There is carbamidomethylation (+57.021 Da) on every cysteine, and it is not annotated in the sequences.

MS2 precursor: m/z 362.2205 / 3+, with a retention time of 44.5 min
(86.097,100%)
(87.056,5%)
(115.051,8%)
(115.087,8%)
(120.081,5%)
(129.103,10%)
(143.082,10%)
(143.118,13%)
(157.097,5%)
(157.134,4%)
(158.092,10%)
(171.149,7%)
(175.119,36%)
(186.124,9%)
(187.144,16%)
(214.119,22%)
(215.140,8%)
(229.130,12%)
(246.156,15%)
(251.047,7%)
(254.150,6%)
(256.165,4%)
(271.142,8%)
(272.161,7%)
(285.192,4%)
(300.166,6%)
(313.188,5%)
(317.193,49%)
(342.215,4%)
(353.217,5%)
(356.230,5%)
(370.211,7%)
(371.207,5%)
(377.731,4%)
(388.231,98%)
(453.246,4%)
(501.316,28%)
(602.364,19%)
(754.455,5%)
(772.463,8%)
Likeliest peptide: GGVVGLTLAAAR (confidence 0.99)
Modified residues: none
Error: -0.3 ppm
Matched intensity: 90%
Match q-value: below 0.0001
Protein's organism: Frankia alni
Observed mass: 1083.640 Da
Marked peaks: y1 (175.12), y2 (246.16), y3 (317.19), y4 (388.23), y5 (501.32), y6 (602.36), y8 (772.46), b2 (115.05), b3 (214.12), b4 (313.19), b5 (370.21), y1-NH3 (158.09), y2-NH3 (229.13), y3-NH3 (300.17), y4-NH3 (371.21), y8-H2O (754.46), y8-H2O++ (377.73), a2 (87.06), a3 (186.12), a4 (285.19), a5 (342.22), internal AA-CO (115.09), internal GV-CO (129.10), internal AA (143.08), internal GV (157.10), internal LT-CO (187.14), internal LT (215.14), internal GLT-H2O (254.15), internal GVV (256.17), internal GLT (272.16), imm L/I (86.10)

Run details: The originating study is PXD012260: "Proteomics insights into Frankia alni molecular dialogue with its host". The sample was obtained from Frankia alni ACN14a. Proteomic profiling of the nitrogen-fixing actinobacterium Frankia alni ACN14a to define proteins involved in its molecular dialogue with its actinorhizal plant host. Experimental condition: strain: ACN14a. enzyme=trypsin. Data acquired on Q Exactive.